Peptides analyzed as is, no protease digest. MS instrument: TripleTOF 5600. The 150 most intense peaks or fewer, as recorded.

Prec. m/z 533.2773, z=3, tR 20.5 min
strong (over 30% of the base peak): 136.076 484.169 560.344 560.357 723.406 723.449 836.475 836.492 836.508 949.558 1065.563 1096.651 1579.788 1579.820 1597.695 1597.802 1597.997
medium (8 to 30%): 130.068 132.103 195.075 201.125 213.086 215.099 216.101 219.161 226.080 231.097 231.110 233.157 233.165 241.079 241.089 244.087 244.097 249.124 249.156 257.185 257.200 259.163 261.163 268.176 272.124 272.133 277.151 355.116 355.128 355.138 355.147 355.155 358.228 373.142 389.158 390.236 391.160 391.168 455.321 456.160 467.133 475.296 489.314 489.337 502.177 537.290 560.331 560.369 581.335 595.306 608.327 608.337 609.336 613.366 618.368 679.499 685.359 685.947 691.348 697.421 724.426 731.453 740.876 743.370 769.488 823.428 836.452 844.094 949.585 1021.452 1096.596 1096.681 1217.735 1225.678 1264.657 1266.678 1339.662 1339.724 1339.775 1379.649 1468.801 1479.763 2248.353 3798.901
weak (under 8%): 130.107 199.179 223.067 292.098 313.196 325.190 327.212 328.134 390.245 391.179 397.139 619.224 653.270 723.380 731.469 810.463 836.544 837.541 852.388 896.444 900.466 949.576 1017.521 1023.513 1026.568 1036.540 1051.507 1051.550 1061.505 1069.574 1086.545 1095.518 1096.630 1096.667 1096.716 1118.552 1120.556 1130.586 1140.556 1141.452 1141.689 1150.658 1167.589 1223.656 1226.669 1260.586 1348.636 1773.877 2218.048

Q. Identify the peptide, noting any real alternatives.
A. EENEFILYAVRKS, 99%

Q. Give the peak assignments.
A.
ion	m/z
imm(Y)	136.076
a2	231.097
b2-H2O	241.079
int AVR	327.212
b3-H2O	355.128
b3	373.142
int ILY	390.236
y3	390.245
int NEF	391.160
y8^2+	475.296
b4-H2O	484.169
y4	489.314
b4	502.177
y5	560.357
y6	723.406
y7	836.492
y8	949.585
b8-NH3	1021.452
y9	1096.651
y10	1225.678
y11	1339.724
y12	1468.801